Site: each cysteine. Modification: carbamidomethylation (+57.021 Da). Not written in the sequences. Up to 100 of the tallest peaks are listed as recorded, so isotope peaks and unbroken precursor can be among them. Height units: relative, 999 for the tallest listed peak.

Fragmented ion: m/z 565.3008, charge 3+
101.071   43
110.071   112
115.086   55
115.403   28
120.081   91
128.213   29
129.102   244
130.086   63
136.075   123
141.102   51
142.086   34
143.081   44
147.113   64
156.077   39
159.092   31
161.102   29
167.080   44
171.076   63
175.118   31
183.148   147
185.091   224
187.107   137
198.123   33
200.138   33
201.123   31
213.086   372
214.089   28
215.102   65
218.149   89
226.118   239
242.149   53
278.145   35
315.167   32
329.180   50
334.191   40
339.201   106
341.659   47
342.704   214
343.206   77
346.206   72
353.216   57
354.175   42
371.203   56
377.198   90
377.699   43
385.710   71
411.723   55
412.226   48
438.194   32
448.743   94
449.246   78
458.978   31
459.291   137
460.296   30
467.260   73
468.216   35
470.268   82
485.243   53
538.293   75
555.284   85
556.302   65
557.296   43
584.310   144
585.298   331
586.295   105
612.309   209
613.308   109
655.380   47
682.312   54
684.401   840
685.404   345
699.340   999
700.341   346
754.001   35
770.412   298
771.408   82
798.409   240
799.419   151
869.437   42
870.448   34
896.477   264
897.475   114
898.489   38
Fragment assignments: 147.113 -> y(1) | 218.149 -> y(2) | 346.206 -> y(3) | 459.291 -> y(4) | 684.401 -> y(6) | 342.704 -> y(6)++ | 896.477 -> y(8) | 448.743 -> y(8)++ | 215.102 -> b(2) | 371.203 -> b(3) | 470.268 -> b(4) | 585.298 -> b(5) | 699.340 -> b(6) | 798.409 -> b(7) | 129.102 -> y(1)-H2O | 130.086 -> y(1)-NH3 | 200.138 -> y(2)-H2O | 201.123 -> y(2)-NH3 | 329.180 -> y(3)-NH3 | 334.191 -> y(6)-NH3++ | 354.175 -> b(3)-NH3 | 682.312 -> b(6)-NH3 | 341.659 -> b(6)-NH3++ | 187.107 -> a(2) | 770.412 -> a(7) | 185.091 -> int(PD-CO) | 198.123 -> int(PQ-CO) | 213.086 -> int(PD) | 226.118 -> int(PQ) | 242.149 -> int(QL) | 339.201 -> int(PQL) | 438.194 -> int(PDPQ) | 467.260 -> int(PQLQ) | 485.243 -> int(RVDN) | 538.293 -> int(PQLQA) | 101.071 -> Imm-Q | 214.089 -> int(PD) isotope | 343.206 -> y(6)++ isotope | 449.246 -> y(8)++ isotope | 460.296 -> y(4) isotope | 685.404 -> y(6) isotope | 700.341 -> b(6) isotope | 799.419 -> b(7) isotope | 897.475 -> y(8) isotope
Peptide call: DVRVDNVPDPQLQAK
Confidence: 0.99
Other possibilities: -
Modifications: none
Formula: C72H120N22O25
Theoretical neutral mass: 1692.8795 Da
Error: +0.6 ppm
Bond coverage: 11 of 14
Measured neutral mass: 1692.881 Da
Order not shown by the fragments: D1-V2, P8-D9, P10-Q11

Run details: Enzyme: trypsin. MS2 spectra: HCD, acquired on Q Exactive.